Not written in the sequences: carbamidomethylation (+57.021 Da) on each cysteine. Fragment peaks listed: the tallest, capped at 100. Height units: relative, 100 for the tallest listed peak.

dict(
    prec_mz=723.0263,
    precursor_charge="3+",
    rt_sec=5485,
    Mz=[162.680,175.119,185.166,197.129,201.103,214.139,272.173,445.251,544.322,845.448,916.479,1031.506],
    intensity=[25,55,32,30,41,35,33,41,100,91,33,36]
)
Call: WKDYSTLEIDASDVVGNVR, probability 90%
Intensity explained: 64%; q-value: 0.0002; Order not shown by the fragments: W1-I9, S12-V14, G16-V18
Ions assigned:
- 175.119: y1
- 445.251: y4
- 544.322: y5
- 845.448: y8
- 916.479: y9
- 1031.506: y10

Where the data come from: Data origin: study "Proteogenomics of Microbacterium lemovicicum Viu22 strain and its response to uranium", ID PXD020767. Species: Microbacterium sp. LEw-1055. Sample details: strain: Viu22. Proteins were subjected to digestion with trypsin. Mass spectrometer: Q Exactive HF.